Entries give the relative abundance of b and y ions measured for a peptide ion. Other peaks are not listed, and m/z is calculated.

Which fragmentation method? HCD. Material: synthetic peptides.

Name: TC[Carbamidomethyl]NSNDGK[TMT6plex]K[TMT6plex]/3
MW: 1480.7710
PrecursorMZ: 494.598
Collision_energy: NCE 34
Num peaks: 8
262.086 17 b2
376.276 7 y1
395.781 31 y3^2
453.295 14 y4^2
510.316 29 y5^2
553.832 42 y6^2
610.854 100 y7^2
690.869 7 y8^2

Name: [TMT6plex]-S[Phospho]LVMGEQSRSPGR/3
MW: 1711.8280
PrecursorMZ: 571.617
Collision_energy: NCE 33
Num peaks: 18
175.119 48 y1
329.193 30 y3
330.183 10 y6^2
394.212 100 y7^2
397.169 33 b1
416.225 37 y4
458.733 4 y8^2
487.244 28 y9^2
552.764 62 y10^2
602.299 49 y11^2
609.321 62 b3
649.312 12 b9^2
658.841 76 y12^2
659.358 58 y6
740.362 22 b4
769.865 17 b12^2
797.383 13 b5
926.426 14 b6

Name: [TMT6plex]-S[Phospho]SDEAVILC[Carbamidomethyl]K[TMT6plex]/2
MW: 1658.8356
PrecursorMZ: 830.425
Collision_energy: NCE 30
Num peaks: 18
376.276 74 y1
397.169 46 b1
484.201 4 b2
536.306 94 y2
599.228 59 b3
649.390 100 y3
728.270 32 b4
762.474 92 y4
799.307 30 b5
861.543 39 y5
898.376 42 b6
932.580 38 y6
1011.460 29 b7
1061.623 56 y7
1124.544 12 b8
1176.650 11 y8
1263.682 30 y9
1284.574 4 b9

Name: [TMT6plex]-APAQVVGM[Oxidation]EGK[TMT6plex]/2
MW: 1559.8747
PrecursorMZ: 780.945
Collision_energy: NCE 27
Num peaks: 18
301.207 100 b1
376.276 4 y1
398.260 2 b2
433.297 28 y2
469.297 8 b3
562.340 9 y3
597.356 18 b4
630.845 57 y10^2
696.424 24 b5
709.375 3 y4
766.397 30 y5
795.493 25 b6
852.514 4 b7
865.465 17 y6
964.534 7 y7
1092.592 4 y8
1128.592 8 b9
1260.682 31 y10

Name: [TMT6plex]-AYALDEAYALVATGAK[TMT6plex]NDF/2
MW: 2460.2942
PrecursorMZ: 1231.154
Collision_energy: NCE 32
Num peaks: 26
301.207 41 b1
464.271 36 b2
535.308 48 b3
648.392 31 b4
752.414 22 y4
763.419 97 b5
823.451 14 y5
880.473 49 y6
892.461 59 b6
963.498 76 b7
981.520 51 y7
1034.080 34 b16^2
1052.557 100 y8
1091.101 18 b17^2
1126.562 67 b8
1148.615 83 b18^2
1151.626 55 y9
1197.599 61 b9
1264.710 41 y10
1310.683 48 b10
1335.747 25 y11
1409.751 35 b11
1480.788 12 b12
1498.810 25 y12
1569.847 13 y13
1698.890 18 y14

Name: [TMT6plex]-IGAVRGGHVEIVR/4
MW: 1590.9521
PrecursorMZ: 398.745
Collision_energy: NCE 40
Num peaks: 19
175.119 91 y1
274.187 35 y2
326.533 4 b8^3
343.254 14 b1
363.745 22 b5^2
387.271 73 y3
392.256 15 b6^2
400.276 29 b2
420.766 95 b7^2
471.313 45 b3
489.296 85 b8^2
516.314 100 y4
538.830 6 b9^2
570.381 13 b4
603.351 8 b10^2
615.382 24 y5
625.360 14 y12^2
840.525 19 b7
866.484 4 y8

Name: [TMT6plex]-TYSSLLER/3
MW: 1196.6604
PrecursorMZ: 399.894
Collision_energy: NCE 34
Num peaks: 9
175.119 74 y1
304.162 23 y2
417.246 100 y3
494.281 97 b2
530.330 50 y4
581.313 8 b3
617.362 33 y5
668.345 10 b4
704.394 57 y6

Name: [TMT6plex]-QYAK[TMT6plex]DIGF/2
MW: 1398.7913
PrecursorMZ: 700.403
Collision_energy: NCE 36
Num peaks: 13
166.086 1 y1
223.108 1 y2
358.229 23 b1
475.297 8 b4^2
521.292 13 b2
532.811 100 b5^2
589.353 14 b6^2
592.329 12 b3
617.863 12 b7^2
808.477 11 y5
879.514 12 y6
1042.577 21 y7
1064.614 1 b5